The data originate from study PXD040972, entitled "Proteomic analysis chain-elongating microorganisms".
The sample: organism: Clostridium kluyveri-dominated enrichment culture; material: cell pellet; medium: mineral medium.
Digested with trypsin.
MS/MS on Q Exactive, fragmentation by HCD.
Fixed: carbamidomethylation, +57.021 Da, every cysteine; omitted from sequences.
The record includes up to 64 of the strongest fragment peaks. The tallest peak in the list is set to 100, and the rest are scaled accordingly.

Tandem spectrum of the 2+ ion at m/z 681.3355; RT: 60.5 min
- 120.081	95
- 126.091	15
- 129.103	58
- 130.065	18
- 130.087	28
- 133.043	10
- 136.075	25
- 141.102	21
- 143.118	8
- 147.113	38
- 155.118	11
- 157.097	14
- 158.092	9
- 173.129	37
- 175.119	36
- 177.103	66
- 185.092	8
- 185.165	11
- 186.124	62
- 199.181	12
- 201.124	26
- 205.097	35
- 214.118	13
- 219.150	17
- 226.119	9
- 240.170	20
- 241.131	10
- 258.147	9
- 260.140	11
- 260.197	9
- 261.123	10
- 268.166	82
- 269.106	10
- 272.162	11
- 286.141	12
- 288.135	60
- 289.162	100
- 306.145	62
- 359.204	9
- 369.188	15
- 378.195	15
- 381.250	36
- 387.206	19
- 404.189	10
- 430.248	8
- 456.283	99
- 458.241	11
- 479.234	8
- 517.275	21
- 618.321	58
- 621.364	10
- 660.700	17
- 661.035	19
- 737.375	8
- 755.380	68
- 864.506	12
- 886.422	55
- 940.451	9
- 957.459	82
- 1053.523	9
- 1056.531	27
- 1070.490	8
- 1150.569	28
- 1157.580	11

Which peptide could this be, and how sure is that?
GFTVAMHTLDGGR
Est. probability: 99%

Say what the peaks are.
289.162 is y3; 120.081 is immonium F; 957.459 is y9; 755.380 is y7; 177.103 is a2; 306.145 is b3; 288.135 is b3-18; 618.321 is y6; 886.422 is y8; 173.129 is TV-28 internal; 175.119 is y1; 205.097 is b2; 1056.531 is y10; 201.124 is TV internal; 517.275 is y5; 387.206 is b4-18; 378.195 is y7(2+); 369.188 is y7-18(2+); 286.141 is LDG internal; 458.241 is b5-18; 1157.580 is y11; 272.162 is TVA internal; 269.106 is MH internal; 404.189 is y4; 158.092 is y1-17; 479.234 is y9(2+); 737.375 is y7-18